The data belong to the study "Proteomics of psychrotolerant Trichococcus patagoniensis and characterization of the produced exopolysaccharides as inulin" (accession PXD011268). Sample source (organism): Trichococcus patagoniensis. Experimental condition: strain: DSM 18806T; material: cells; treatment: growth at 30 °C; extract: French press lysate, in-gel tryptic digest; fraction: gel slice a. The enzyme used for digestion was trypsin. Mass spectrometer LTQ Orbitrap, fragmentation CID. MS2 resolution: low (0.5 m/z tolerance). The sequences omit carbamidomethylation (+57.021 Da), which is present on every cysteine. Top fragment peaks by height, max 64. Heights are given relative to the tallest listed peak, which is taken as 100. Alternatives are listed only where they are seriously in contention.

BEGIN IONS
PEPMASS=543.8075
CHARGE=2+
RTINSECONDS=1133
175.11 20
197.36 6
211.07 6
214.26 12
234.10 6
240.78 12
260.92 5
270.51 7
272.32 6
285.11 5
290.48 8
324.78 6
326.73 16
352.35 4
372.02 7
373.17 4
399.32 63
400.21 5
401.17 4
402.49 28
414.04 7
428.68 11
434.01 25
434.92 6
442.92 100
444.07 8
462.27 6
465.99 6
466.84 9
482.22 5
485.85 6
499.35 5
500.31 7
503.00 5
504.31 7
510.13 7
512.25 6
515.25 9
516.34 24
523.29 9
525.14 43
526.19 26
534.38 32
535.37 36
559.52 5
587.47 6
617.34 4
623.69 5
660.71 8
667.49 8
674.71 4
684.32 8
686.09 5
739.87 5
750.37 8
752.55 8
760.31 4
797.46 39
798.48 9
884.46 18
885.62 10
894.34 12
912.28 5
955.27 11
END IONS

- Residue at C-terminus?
  R, arginine.

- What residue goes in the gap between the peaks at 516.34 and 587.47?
  The spacing comes out at 71.13. That corresponds to alanine (A), residue mass 71.04.

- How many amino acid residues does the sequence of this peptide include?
  10 residues long.

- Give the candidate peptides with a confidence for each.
  MASPLANVKR
Match probability: 99%

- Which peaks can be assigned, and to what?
  m/z 175.11: y(1) or a(2)
m/z 399.32: y(7)^2
m/z 442.92: y(8)^2
m/z 482.22: b(5)-H2O
m/z 499.35: y(4)-NH3
m/z 500.31: b(5)
m/z 516.34: y(4)
m/z 534.38: precursor-H2O^2
m/z 587.47: y(5)
m/z 797.46: y(7)
m/z 798.48: y(7) M+1
m/z 884.46: y(8)
m/z 885.62: y(8) M+1